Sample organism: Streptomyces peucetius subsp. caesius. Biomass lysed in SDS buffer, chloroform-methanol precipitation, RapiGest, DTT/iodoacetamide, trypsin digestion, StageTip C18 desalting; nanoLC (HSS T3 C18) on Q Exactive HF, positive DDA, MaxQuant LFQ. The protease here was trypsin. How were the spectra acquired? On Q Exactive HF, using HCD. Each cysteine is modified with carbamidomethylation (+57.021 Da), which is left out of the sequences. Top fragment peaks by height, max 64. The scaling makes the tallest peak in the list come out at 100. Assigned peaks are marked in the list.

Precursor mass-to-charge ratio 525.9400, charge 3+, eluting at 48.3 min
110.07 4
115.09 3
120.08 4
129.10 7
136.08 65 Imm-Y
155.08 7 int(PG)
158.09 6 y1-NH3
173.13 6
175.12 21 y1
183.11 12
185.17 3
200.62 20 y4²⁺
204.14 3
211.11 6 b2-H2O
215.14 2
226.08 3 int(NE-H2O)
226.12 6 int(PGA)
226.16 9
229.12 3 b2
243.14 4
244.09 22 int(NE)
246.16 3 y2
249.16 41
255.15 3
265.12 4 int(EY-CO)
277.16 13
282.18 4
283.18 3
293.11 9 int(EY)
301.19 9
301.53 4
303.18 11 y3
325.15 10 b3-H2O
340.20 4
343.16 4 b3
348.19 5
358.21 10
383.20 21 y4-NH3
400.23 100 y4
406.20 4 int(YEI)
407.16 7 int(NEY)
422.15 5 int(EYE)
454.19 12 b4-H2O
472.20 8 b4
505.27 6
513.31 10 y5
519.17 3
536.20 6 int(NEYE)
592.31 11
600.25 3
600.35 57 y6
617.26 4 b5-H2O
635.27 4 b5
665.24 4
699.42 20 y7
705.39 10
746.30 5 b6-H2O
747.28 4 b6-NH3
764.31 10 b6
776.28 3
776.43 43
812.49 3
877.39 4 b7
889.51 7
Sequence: EVNEYEIVSIPGAR (0.99)
Mods: none | Molecular formula: C69H110N18O24 | Error: +2.6 ppm | Share of listed intensity explained: 66% | Bonds covered: 12 of 13 | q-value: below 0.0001 | Protein match: Adenylyltransferase/sulfurtransferase MoeZ (moeZ, A0ABY6IB72) | Location: 311-324
Likely co-fragmented peptide: YLAISFGPKG (2+), giving 277.16 is b2, 301.19 is y3, 348.19 is b3, 358.21 is y4, 705.39 is y7, 776.43 is y8, 889.51 is y9